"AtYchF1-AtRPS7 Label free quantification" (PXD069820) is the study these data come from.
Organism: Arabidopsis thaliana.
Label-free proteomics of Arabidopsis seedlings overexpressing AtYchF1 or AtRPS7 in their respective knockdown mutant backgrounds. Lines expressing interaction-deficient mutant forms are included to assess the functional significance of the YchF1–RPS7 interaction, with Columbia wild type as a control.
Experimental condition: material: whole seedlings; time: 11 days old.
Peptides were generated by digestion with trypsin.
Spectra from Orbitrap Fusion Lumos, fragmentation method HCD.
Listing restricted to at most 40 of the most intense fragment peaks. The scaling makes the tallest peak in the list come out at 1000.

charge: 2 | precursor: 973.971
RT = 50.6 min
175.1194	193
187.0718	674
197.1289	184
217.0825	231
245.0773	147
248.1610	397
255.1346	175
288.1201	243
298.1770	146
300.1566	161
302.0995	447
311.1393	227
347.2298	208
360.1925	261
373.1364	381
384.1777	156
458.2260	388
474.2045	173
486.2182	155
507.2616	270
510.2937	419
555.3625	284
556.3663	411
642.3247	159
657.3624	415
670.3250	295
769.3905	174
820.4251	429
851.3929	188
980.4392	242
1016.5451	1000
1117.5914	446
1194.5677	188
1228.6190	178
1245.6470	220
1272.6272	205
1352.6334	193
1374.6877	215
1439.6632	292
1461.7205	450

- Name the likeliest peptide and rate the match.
  ADEGLSEQTPVYFYVTK
Certainty: confident, 99%
Other contenders: none

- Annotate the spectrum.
  y8 = 1016.55; b2 = 187.07; y12 = 1461.72; int DEG = 302.10; y9 = 1117.59; y6 = 820.43; y4 = 510.29; y5 = 657.36; y2 = 248.16; a5 = 458.23; b4 = 373.14; int PVYFY = 670.33; int PVYF = 507.26; int PVY = 360.19; a3 = 288.12; int SE = 217.08; int YF = 311.14; y10 = 1245.65; y11 = 1374.69; y3 = 347.23; int PV = 197.13; y10-NH3 = 1228.62; int PVYFYV = 769.39; int YFY = 474.20; int EGL = 300.16; b5 = 486.22; int DE = 245.08; int TPV = 298.18

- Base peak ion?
  The signal at m/z 1016.5451 corresponds to y8, namely the last 8 residues (PVYFYVTK), charge 1+.

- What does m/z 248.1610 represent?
  The peak at m/z 248.1610 is assigned to y2, which represents the last 2 residues (TK), charge 1+.

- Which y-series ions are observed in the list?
  y2, y3, y4, y5, y6, y8, y9, y10, y11 and y12.